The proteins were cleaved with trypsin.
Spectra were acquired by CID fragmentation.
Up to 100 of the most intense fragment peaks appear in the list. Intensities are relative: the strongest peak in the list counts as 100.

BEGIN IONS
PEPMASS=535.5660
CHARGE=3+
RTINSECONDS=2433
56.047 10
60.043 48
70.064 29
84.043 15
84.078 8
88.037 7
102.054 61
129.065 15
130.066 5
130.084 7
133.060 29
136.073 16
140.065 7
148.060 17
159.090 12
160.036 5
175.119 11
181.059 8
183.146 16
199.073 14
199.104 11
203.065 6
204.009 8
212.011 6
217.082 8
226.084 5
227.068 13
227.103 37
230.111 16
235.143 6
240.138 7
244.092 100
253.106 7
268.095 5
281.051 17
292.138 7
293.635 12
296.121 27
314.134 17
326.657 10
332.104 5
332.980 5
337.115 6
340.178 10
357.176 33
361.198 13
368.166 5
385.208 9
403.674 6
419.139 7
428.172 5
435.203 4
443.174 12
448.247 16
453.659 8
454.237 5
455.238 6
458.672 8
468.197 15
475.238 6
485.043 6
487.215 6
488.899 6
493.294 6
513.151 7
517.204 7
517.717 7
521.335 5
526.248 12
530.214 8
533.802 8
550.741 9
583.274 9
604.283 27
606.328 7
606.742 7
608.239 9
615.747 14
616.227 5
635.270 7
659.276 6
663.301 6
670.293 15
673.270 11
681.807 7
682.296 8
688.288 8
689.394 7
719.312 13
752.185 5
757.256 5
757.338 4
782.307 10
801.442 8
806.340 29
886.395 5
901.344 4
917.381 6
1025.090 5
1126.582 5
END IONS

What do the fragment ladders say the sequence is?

The 3+ precursor ion, m/z 535.5660, has neutral mass 1603.676 Da.

Reading the y ions from the C-terminus, with water plus a proton (19.018) as the start:
y1 175.119: +156.101 = R
y2 361.198: +186.079 = W
y3 475.238: +114.040 = N
y4 604.283: +129.045 = E
y5 719.312: +115.029 = D
y6 806.340: +87.028 = S
From the end of the y ladder to the whole peptide (MH+): 798.34 = a gap, left open

From a start of one proton (1.007), the b ions read from the N-terminal end:
b2 244.092: +243.085 = a gap consistent with D + Q, or E + N, or G + W
b3 357.176: +113.084 = L/I
b4 454.237: +97.061 = P
b5 583.274: +129.037 = E
b6 670.293: +87.019 = S

Given the precursor mass, the b ion at 670.293 and the y ion at 806.340 break bonds that are 129.06 apart: E

That gives <243.085>LPESESDENWR; these steps do not settle the rest. Read L as L or I.

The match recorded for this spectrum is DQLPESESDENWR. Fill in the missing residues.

243.085 = DQ (calculated 243.086)
The whole peptide comes to 1603.675 Da, against 1603.676 measured.

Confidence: 0.99
Fragment ions: 175.119 y1 +R, 361.198 y2 +W, 475.238 y3 +N, 604.283 y4 +E, 719.312 y5 +D, 806.340 y6 +S, 403.674 y6++, 468.197 y7++ +E, 244.092 b2 +DQ, 357.176 b3 +L, 454.237 b4 +P, 583.274 b5 +E, 670.293 b6 +S, 293.635 y4-H2O++, 917.381 y7-H2O, 615.747 y10-H2O++, 226.084 b2-H2O, 227.068 b2-NH3, 782.307 b7-NH3, 296.121 int PES-H2O, 314.134 int PES, 419.139 int SESD, 443.174 int PESE, 70.064 immonium P, 102.054 immonium E, 159.090 immonium W